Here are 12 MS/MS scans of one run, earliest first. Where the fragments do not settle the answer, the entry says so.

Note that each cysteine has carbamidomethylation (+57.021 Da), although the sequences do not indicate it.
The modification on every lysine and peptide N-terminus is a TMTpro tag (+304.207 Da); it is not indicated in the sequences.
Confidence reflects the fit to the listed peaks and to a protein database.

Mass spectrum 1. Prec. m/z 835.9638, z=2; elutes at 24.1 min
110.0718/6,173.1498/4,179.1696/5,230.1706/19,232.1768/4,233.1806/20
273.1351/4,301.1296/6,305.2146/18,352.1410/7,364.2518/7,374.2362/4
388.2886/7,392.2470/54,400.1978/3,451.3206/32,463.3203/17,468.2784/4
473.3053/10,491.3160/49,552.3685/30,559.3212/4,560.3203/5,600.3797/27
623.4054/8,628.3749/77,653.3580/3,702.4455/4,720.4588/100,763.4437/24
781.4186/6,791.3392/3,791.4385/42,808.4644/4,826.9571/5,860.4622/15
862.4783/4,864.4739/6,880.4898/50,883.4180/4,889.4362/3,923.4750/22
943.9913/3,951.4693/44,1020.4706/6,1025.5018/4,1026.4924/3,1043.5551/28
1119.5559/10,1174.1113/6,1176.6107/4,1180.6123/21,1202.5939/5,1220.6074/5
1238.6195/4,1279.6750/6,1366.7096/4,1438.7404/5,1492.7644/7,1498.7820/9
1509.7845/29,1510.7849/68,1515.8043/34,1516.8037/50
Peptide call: SVHYCPATK
Match probability: 0.99
Calculated monoisotopic mass: 1669.9107 Da
Explained peaks:
y1: 451.3206
y2: 552.3685
y3: 623.4054
y4: 720.4588
y5: 880.4898
y6: 1043.5551
y7: 1180.6123
y8: 1279.6750
b1: 392.2470
b2: 491.3160
b3: 628.3749
b4: 791.4385
b5: 951.4693
b7: 1119.5559
b8: 1220.6074
y4-H2O: 702.4455
y5-H2O: 862.4783
b2-H2O: 473.3053
b8-H2O: 1202.5939
a1: 364.2518
a2: 463.3203
a3: 600.3797
a4: 763.4437
a5: 923.4750
precursor-H2O 2+: 826.9571
internal HY-CO: 273.1351
internal HY: 301.1296
internal VHY: 400.1978
immonium H: 110.0718
intact tag: 305.2146

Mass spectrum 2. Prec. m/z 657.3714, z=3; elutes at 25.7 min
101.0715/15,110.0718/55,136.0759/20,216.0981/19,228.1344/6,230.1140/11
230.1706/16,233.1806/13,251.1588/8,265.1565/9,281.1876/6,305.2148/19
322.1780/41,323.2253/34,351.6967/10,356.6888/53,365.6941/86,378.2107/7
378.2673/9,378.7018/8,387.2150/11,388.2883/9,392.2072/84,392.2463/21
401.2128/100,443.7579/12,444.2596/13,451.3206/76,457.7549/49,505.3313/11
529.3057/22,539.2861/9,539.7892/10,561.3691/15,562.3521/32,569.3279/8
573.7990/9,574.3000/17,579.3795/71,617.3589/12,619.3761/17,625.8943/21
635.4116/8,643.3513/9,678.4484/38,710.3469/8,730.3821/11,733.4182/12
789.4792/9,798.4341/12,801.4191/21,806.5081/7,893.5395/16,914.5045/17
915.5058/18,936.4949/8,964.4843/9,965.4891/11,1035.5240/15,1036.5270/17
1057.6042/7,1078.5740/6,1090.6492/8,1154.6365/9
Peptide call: SHNSALYSQVQK
Match probability: 0.99
Calculated monoisotopic mass: 1969.0878 Da
Explained peaks:
y1: 451.3206
y2: 579.3795
y3: 678.4484
y4: 806.5081
y5: 893.5395
b1: 392.2463
b2: 529.3057
b2 2+: 265.1565
b3: 643.3513
b3 2+: 322.1780
b4: 730.3821
b4 2+: 365.6941
b5: 801.4191
b5 2+: 401.2128
b6: 914.5045
b6 2+: 457.7549
b7 2+: 539.2861
y2-H2O: 561.3691
y2-NH3: 562.3521
y4-NH3: 789.4792
b4-H2O 2+: 356.6888
b5-H2O 2+: 392.2072
b8-H2O 2+: 573.7990
internal SQ: 216.0981
internal QV: 228.1344
immonium Q: 101.0715
immonium H: 110.0718
immonium Y: 136.0759
intact tag: 305.2148
b7 2+ 13C: 539.7892
b6 13C: 915.5058

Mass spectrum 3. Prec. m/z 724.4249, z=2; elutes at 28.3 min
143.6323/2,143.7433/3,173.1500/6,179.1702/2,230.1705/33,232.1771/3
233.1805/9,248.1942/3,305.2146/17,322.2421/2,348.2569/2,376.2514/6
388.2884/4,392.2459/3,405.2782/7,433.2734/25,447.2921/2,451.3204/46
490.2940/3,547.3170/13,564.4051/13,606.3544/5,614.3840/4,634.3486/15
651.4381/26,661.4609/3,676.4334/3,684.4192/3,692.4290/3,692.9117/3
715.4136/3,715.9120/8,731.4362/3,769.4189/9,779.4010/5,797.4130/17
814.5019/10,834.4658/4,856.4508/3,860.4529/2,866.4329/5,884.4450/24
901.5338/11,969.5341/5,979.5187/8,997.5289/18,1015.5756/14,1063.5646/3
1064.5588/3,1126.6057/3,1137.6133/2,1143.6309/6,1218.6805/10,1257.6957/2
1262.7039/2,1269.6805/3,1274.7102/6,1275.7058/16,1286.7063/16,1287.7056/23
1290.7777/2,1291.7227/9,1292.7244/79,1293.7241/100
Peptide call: ANSSGLYK
Match probability: 0.60
Competing matches: ANSGSLYK, probability 0.05; other, probability 0.35
The order of two neighbouring residues is in doubt.
Explained peaks, taking the likeliest candidate:
y1: 451.3204
y2: 614.3840
b1: 376.2514
b2: 490.2940
b6: 834.4658
b7: 997.5289
b7-H2O: 979.5187
a1: 348.2569
a7: 969.5341
precursor-H2O 2+: 715.4136
precursor-NH3 2+: 715.9120
intact tag: 305.2146

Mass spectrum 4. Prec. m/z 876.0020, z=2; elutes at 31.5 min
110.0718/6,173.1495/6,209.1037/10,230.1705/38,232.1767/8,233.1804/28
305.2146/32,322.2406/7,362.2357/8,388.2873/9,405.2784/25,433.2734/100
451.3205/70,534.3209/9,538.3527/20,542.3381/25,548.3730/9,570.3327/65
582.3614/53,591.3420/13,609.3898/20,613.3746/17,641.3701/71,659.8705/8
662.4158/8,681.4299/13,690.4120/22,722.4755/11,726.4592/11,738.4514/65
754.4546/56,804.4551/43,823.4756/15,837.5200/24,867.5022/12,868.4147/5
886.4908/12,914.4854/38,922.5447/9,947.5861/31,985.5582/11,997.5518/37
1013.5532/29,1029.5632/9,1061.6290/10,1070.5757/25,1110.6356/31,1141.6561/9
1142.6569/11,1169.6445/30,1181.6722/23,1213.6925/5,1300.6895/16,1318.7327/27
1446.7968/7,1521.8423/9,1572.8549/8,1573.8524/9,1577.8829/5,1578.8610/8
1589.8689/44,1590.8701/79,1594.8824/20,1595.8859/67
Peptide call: QHALCVGVMK
Match probability: 0.99
Calculated monoisotopic mass: 1749.9879 Da
Explained peaks:
y1: 451.3205
y2: 582.3614
y3: 681.4299
y4: 738.4514
y5: 837.5200
y6: 997.5518
y7: 1110.6356
y8: 1181.6722
y8 2+: 591.3420
y9: 1318.7327
y9 2+: 659.8705
b1: 433.2734
b2: 570.3327
b3: 641.3701
b4: 754.4546
b5: 914.4854
b6: 1013.5532
b7: 1070.5757
b8: 1169.6445
b9: 1300.6895
a1: 405.2784
a2: 542.3381
a3: 613.3746
a4: 726.4592
a5: 886.4908
a6: 985.5582
a8: 1141.6561
internal HA: 209.1037
immonium H: 110.0718
intact tag: 305.2146
a8 13C: 1142.6569

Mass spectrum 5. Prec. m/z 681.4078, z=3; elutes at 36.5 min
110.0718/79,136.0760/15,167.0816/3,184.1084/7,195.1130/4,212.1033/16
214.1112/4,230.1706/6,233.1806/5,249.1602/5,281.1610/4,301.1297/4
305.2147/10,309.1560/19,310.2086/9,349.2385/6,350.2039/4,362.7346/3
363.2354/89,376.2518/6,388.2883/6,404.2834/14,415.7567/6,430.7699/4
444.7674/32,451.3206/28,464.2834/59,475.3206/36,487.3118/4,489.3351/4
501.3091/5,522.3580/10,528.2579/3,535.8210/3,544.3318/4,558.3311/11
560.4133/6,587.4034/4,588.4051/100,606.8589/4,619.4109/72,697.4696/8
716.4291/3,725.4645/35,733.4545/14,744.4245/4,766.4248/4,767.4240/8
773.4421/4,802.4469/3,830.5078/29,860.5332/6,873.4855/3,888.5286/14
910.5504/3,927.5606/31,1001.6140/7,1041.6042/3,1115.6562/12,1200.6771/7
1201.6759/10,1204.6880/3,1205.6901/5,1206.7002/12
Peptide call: VAIHYINPPNPAK
Match probability: 0.99
Calculated monoisotopic mass: 2041.1970 Da
Explained peaks:
y1: 451.3206
y2: 522.3580
y3: 619.4109
y3 2+: 310.2086
y4: 733.4545
y5: 830.5078
y5 2+: 415.7567
y6: 927.5606
y6 2+: 464.2834
y7: 1041.6042
b1: 404.2834
b2: 475.3206
b3: 588.4051
b4: 725.4645
b4 2+: 363.2354
b5: 888.5286
b5 2+: 444.7674
b6: 1001.6140
b6 2+: 501.3091
b7: 1115.6562
b7 2+: 558.3311
b8 2+: 606.8589
y4-NH3: 716.4291
a3: 560.4133
a4: 697.4696
a5: 860.5332
internal NP-CO: 184.1084
internal PP: 195.1130
internal NP: 212.1033
internal HY: 301.1297
internal NPP: 309.1560
internal HYIN: 528.2579
immonium H: 110.0718
immonium Y: 136.0760
intact tag: 305.2147

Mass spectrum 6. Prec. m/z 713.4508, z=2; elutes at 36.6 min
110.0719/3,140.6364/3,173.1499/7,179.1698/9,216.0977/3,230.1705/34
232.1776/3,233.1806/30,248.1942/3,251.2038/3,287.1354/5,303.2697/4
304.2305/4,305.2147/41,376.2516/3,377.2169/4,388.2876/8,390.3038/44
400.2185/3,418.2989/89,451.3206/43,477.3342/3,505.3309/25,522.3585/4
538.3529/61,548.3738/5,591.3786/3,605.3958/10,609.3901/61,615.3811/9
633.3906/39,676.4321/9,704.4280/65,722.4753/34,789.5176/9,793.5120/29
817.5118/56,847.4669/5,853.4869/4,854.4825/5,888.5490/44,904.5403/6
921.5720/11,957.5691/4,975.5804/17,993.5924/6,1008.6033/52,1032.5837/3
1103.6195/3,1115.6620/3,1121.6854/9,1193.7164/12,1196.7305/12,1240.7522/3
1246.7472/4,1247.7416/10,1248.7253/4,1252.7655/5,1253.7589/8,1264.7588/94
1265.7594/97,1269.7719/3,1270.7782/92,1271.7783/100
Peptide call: ISQALASK
Match probability: 0.99
Calculated monoisotopic mass: 1424.8848 Da
Explained peaks:
y1: 451.3206
y2: 538.3529
y3: 609.3901
y4: 722.4753
y5: 793.5120
y6: 921.5720
y7: 1008.6033
b1: 418.2989
b2: 505.3309
b3: 633.3906
b4: 704.4280
b5: 817.5118
b6: 888.5490
b7: 975.5804
y3-H2O: 591.3786
y6-NH3: 904.5403
b3-H2O: 615.3811
b7-H2O: 957.5691
a1: 390.3038
a2: 477.3342
a3: 605.3958
a4: 676.4321
a5: 789.5176
internal SQ: 216.0977
internal SQA: 287.1354
internal SQAL: 400.2185
intact tag: 305.2147

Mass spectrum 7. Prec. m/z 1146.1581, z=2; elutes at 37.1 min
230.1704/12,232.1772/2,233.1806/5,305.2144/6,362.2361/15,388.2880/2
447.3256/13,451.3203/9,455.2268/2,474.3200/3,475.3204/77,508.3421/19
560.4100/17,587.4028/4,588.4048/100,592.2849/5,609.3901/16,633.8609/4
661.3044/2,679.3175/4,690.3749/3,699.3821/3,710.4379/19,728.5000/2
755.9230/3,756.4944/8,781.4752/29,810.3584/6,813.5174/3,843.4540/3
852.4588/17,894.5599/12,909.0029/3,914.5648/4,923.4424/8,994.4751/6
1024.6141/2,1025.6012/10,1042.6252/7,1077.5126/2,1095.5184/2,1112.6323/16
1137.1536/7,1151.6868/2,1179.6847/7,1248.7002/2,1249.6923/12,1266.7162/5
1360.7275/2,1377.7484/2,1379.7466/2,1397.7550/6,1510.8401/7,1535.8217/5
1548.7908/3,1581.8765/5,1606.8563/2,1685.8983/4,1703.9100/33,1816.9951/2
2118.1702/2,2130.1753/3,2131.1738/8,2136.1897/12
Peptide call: GLIPAGTQHSMIATTGK
Match probability: 0.99
Calculated monoisotopic mass: 2290.2964 Da
Explained peaks:
y1: 451.3203
y2: 508.3421
y3: 609.3901
y4: 710.4379
y5: 781.4752
y6: 894.5599
y7: 1025.6012
y8: 1112.6323
y9: 1249.6923
y10: 1377.7484
y12: 1535.8217
y13: 1606.8563
y14: 1703.9100
y14 2+: 852.4588
y15: 1816.9951
y15 2+: 909.0029
b1: 362.2361
b2: 475.3204
b3: 588.4048
b5: 756.4944
b6: 813.5174
b7: 914.5648
b8: 1042.6252
b9: 1179.6847
b10: 1266.7162
b10 2+: 633.8609
b11: 1397.7550
b11 2+: 699.3821
b12: 1510.8401
b12 2+: 755.9230
b13: 1581.8765
y10-NH3: 1360.7275
y14-H2O: 1685.8983
y14-H2O 2+: 843.4540
b8-H2O: 1024.6141
b10-H2O: 1248.7002
b11-H2O: 1379.7466
b11-H2O 2+: 690.3749
a2: 447.3256
a3: 560.4100
a5: 728.5000
a9: 1151.6868
precursor-H2O 2+: 1137.1536
internal PAGTQ: 455.2268
internal PAGTQH: 592.2849
intact tag: 305.2144

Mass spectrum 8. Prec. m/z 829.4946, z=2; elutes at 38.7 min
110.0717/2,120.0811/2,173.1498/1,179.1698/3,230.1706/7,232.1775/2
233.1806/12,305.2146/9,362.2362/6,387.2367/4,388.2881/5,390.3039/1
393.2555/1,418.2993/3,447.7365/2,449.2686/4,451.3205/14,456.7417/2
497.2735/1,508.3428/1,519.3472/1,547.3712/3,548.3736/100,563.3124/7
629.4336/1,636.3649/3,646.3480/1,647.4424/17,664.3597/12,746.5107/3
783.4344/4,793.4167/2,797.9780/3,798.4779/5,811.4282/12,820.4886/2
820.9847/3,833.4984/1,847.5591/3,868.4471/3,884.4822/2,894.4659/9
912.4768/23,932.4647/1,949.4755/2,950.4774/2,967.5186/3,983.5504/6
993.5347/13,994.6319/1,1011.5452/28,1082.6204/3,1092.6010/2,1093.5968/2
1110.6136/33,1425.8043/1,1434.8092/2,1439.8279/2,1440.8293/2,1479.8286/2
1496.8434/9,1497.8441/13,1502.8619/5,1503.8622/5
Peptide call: GSNTFTVVPK
Match probability: 0.99
Calculated monoisotopic mass: 1656.9696 Da
Explained peaks:
y1: 451.3205
y2: 548.3736
y3: 647.4424
y4: 746.5107
y5: 847.5591
y6: 994.6319
b1: 362.2362
b2: 449.2686
b3: 563.3124
b4: 664.3597
b5: 811.4282
b6: 912.4768
b7: 1011.5452
b8: 1110.6136
y3-H2O: 629.4336
b4-H2O: 646.3480
b5-H2O: 793.4167
b6-H2O: 894.4659
b7-H2O: 993.5347
b8-H2O: 1092.6010
b8-NH3: 1093.5968
a4: 636.3649
a5: 783.4344
a6: 884.4822
a7: 983.5504
a8: 1082.6204
precursor-H2O 2+: 820.4886
precursor-NH3 2+: 820.9847
immonium F: 120.0811
intact tag: 305.2146

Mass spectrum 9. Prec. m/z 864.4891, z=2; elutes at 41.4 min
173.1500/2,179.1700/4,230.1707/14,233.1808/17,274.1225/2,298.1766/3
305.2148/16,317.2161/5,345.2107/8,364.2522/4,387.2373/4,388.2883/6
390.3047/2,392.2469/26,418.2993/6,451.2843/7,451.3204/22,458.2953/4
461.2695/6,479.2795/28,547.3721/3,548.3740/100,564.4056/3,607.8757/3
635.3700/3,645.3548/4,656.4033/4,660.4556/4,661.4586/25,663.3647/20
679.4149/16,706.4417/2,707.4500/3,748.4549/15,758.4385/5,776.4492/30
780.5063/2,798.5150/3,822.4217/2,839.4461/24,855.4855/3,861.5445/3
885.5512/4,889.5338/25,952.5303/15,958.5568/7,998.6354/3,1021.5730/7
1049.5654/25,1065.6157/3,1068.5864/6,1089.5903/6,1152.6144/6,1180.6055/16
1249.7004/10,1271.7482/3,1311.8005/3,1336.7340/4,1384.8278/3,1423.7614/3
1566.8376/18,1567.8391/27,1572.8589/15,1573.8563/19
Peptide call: SSPSIICMPK
Match probability: 0.99
Calculated monoisotopic mass: 1726.9607 Da
Explained peaks:
y1: 451.3204
y2: 548.3740
y3: 679.4149
y4: 839.4461
y5: 952.5303
y6: 1065.6157
y8: 1249.7004
y9: 1336.7340
b1: 392.2469
b2: 479.2795
b4: 663.3647
b5: 776.4492
b6: 889.5338
b7: 1049.5654
b8: 1180.6055
y4-NH3: 822.4217
b2-H2O: 461.2695
b4-H2O: 645.3548
b5-H2O: 758.4385
a1: 364.2522
a2: 451.2843
a4: 635.3700
a5: 748.4549
a6: 861.5445
a7: 1021.5730
a8: 1152.6144
precursor-H2O 2+: 855.4855
internal IC: 274.1225
internal PSI: 298.1766
intact tag: 305.2148

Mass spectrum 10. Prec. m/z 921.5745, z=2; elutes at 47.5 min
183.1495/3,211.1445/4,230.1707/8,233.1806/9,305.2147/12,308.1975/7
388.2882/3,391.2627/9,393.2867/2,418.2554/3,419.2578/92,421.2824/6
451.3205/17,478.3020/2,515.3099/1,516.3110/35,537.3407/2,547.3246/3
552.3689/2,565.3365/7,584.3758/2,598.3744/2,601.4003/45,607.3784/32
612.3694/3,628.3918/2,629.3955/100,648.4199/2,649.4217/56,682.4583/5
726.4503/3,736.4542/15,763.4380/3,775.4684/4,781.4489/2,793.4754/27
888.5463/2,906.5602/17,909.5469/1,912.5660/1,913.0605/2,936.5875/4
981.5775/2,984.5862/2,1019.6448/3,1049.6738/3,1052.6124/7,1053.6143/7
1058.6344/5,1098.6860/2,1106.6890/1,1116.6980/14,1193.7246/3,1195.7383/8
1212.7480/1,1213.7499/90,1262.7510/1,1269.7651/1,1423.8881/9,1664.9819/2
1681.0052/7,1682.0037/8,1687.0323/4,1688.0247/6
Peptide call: NPLPPILGSPTK
Match probability: 0.99
Calculated monoisotopic mass: 1841.1272 Da
Explained peaks:
y1: 451.3205
y2: 552.3689
y3: 649.4217
y4: 736.4542
y5: 793.4754
y6: 906.5602
y7: 1019.6448
y8: 1116.6980
y9: 1213.7499
y9 2+: 607.3784
y11: 1423.8881
b1: 419.2578
b2: 516.3110
b3: 629.3955
b4: 726.4503
b6: 936.5875
b7: 1049.6738
b8: 1106.6890
b9: 1193.7246
y5-H2O: 775.4684
y6-H2O: 888.5463
y8-H2O: 1098.6860
y9-H2O: 1195.7383
y9-H2O 2+: 598.3744
b3-NH3: 612.3694
a1: 391.2627
a3: 601.4003
precursor-H2O 2+: 912.5660
precursor-NH3 2+: 913.0605
internal PL-CO: 183.1495
internal PL: 211.1445
internal PLP: 308.1975
internal LPPI: 421.2824
internal PPILG: 478.3020
internal PPILGS: 565.3365
intact tag: 305.2147

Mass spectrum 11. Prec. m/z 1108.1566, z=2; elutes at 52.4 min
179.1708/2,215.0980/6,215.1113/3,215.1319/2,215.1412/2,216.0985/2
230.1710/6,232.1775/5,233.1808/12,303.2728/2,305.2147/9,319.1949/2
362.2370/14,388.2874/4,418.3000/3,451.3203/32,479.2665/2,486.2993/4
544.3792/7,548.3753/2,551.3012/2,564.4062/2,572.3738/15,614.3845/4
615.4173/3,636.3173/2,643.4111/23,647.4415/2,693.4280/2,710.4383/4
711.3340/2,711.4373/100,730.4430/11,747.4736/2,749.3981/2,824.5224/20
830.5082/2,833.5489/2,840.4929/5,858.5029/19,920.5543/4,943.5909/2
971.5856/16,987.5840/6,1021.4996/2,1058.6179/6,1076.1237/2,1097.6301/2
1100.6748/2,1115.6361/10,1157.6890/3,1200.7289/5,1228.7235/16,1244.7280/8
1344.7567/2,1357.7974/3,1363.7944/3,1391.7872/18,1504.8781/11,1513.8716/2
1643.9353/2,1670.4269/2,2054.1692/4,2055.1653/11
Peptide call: GPLASQISGLYLPYK
Match probability: 0.99
Calculated monoisotopic mass: 2214.2909 Da
Explained peaks:
y1: 451.3203
y2: 614.3845
y3: 711.4373
y4: 824.5224
y5: 987.5840
y6: 1100.6748
y7: 1157.6890
y8: 1244.7280
y9: 1357.7974
y12: 1643.9353
b1: 362.2370
b3: 572.3738
b4: 643.4111
b5: 730.4430
b6: 858.5029
b7: 971.5856
b8: 1058.6179
b9: 1115.6361
b10: 1228.7235
b11: 1391.7872
b12: 1504.8781
y3-H2O: 693.4280
b6-H2O: 840.4929
b9-H2O: 1097.6301
a3: 544.3792
a4: 615.4173
a6: 830.5082
a7: 943.5909
a10: 1200.7289
a11: 1363.7944
internal SQ: 216.0985
intact tag: 305.2147

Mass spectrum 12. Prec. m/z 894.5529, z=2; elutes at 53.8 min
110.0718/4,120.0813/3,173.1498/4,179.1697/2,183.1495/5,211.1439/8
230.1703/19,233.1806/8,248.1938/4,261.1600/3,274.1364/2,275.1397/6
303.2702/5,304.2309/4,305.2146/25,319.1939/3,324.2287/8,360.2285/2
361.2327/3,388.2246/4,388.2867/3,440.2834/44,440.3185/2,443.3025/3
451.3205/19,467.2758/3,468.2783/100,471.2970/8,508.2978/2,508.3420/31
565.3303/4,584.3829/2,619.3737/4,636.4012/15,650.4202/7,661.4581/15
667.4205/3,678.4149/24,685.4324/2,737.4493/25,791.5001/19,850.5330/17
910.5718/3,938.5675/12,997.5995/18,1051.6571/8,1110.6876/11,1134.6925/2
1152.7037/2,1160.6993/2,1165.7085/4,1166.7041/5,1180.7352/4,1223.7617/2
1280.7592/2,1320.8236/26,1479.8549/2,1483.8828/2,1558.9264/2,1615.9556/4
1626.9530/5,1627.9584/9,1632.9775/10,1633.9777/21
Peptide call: YPILFLTQGK
Match probability: 0.99
Calculated monoisotopic mass: 1787.0842 Da
Explained peaks:
y1: 451.3205
y2: 508.3420
y3: 636.4012
y4: 737.4493
y5: 850.5330
y6: 997.5995
y7: 1110.6876
y8: 1223.7617
y9: 1320.8236
b1: 468.2783
b2: 565.3303
b3: 678.4149
b4: 791.5001
b5: 938.5675
b6: 1051.6571
b7: 1152.7037
b8: 1280.7592
y3-NH3: 619.3737
b7-H2O: 1134.6925
a1: 440.2834
a3: 650.4202
a5: 910.5718
internal PI-CO: 183.1495
internal PI: 211.1439
internal LF: 261.1600
internal PIL: 324.2287
internal PILF: 471.2970
internal PILFL: 584.3829
internal PILFLT: 685.4324
immonium F: 120.0813
intact tag: 305.2146

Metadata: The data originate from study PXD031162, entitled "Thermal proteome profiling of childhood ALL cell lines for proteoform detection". The sample is from Homo sapiens. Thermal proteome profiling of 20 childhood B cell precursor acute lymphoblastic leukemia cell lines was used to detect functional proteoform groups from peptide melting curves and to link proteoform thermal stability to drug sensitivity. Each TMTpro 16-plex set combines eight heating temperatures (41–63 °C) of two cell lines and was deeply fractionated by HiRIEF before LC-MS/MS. Experimental condition: material: cells; health: childhood B cell precursor acute lymphoblastic leukemia; extract: soluble protein after heat treatment; fraction: 57. Enzyme: trypsin. The mass spectrometer used was Q Exactive HF, with HCD as the fragmentation method.